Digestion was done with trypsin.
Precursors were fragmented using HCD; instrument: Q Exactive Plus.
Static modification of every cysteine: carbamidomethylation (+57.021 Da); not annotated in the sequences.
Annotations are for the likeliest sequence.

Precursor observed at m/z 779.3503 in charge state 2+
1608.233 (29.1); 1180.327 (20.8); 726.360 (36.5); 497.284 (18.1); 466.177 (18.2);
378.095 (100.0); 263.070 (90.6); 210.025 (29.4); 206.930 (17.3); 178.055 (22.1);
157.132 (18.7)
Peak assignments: 497.284 = y_4, 726.360 = y_6 +ND, 263.070 = b_2 +M[+15.9949]D, 378.095 = b_3 +D
Match: M[+15.9949]DDLNNLNDDNLK[+8.0142] 0.80